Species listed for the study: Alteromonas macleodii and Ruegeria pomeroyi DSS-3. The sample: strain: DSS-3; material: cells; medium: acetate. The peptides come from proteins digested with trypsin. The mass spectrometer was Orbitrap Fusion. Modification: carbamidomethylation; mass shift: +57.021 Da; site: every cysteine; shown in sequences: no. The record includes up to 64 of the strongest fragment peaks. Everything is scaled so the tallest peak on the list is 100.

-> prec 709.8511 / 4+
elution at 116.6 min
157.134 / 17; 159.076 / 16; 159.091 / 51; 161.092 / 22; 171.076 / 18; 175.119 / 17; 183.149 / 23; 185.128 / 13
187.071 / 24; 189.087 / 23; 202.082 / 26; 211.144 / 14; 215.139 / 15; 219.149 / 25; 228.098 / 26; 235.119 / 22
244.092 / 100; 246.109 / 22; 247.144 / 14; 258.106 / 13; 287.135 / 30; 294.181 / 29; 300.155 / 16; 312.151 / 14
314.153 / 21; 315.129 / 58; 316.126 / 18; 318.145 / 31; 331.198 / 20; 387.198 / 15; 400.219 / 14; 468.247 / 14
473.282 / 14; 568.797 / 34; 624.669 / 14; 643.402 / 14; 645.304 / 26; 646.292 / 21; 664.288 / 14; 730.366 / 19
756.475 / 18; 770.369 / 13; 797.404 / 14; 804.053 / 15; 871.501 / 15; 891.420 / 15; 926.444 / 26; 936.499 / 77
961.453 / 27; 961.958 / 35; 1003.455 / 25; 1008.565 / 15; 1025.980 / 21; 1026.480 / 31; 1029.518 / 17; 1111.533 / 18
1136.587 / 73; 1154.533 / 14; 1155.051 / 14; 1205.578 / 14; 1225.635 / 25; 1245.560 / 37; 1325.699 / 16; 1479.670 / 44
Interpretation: STFANSNGWPAAGHLMSVHDLAVLANR (0.90)
PTMs: none; Molecular formula: C124H190N38O37S; Cleavages seen: 8 of 26; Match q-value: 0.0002; Observed mass: 2835.375 Da; Order not fixed by the main ion series: S1-T2, F3-W9, P10-L15, M16-V18, L21-V23, L24-N26
Identified fragments:
157.134 / 17 none; 159.076 / 16 none; 159.091 / 51 imm. W; 161.092 / 22 a2; 171.076 / 18 b2-H2O; 175.119 / 17 y1; 183.149 / 23 none; 185.128 / 13 none
187.071 / 24 none; 189.087 / 23 b2; 202.082 / 26 none; 211.144 / 14 none; 215.139 / 15 none; 219.149 / 25 none; 228.098 / 26 none; 235.119 / 22 none
244.092 / 100 none; 246.109 / 22 none; 247.144 / 14 none; 258.106 / 13 none; 287.135 / 30 none; 294.181 / 29 none; 300.155 / 16 internal DLA; 312.151 / 14 none
314.153 / 21 none; 315.129 / 58 none; 316.126 / 18 internal NSN; 318.145 / 31 b3-H2O; 331.198 / 20 none; 387.198 / 15 none; 400.219 / 14 none; 468.247 / 14 none
473.282 / 14 y4; 568.797 / 34 none; 624.669 / 14 y18^3; 643.402 / 14 none; 645.304 / 26 none; 646.292 / 21 none; 664.288 / 14 none; 730.366 / 19 none
756.475 / 18 y7; 770.369 / 13 none; 797.404 / 14 none; 804.053 / 15 none; 871.501 / 15 y8; 891.420 / 15 none; 926.444 / 26 none; 936.499 / 77 y18^2
961.453 / 27 none; 961.958 / 35 none; 1003.455 / 25 none; 1008.565 / 15 y9; 1025.980 / 21 none; 1026.480 / 31 none; 1029.518 / 17 none; 1111.533 / 18 none
1136.587 / 73 none; 1154.533 / 14 none; 1155.051 / 14 none; 1205.578 / 14 none; 1225.635 / 25 none; 1245.560 / 37 none; 1325.699 / 16 y12; 1479.670 / 44 none
Probably co-isolated: VFTGSDGVQVPLEDTISSFK (3+, m/z 709.36): 247.14 -> b2 | 294.18 -> y2 | 468.25 -> y4 | 797.40 -> y7 | 891.42 -> b9 | 926.44 -> y8 | 1136.59 -> y10